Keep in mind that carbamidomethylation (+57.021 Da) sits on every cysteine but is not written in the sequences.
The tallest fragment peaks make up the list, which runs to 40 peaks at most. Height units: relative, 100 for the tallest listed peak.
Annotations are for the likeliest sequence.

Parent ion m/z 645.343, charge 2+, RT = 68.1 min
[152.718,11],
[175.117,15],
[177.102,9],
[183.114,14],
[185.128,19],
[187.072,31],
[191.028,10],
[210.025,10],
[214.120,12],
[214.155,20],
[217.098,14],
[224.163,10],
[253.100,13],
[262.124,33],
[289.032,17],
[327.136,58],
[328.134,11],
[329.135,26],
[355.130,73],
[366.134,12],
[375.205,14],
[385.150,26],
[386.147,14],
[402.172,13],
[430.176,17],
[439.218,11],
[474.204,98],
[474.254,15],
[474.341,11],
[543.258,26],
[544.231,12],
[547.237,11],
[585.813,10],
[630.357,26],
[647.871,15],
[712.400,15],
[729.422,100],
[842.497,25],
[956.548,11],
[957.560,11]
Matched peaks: y1 +R = 175.117; y5 = 630.357; y6 +V = 729.422; y7 +I = 842.497; y8 +N = 956.548; b2 +EG = 187.072; y6-17 = 712.400; b4-18 = 430.176; b5-18 = 543.258; b5-17 = 544.231
Candidate peptides:
* EGFNIVNVLER, probability 99%
Calculated mass: 1288.6776 Da
Explained intensity: 31%
Bonds covered: 6 of 10
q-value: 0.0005
Protein: DNA-directed RNA polymerase subunit (CHLRE_12g529600v5, A0A2K3D4R2)
Protein positions: 253-263
Stretches of unproven order: E1-G2, N7-E10

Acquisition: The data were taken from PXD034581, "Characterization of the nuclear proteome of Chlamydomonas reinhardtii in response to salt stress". The sample was obtained from Chlamydomonas reinhardtii. Nuclei isolated and nuclear proteins extracted (CelLytic PN kit); DTT reduction, iodoacetamide alkylation, trypsin digestion, C18 STAGE-tip desalting; nanoLC (Acquity, BEH130 C18, 85 min gradient) with CaptiveSpray on a Q-TOF maXis 3G, LC-MS/MS. The sample: strain: CC-503 cw92 mt+; material: cells; extract: nuclear proteins; medium: TAP medium; time: 24 h. Digestion enzyme: trypsin. Instrument of acquisition: maXis.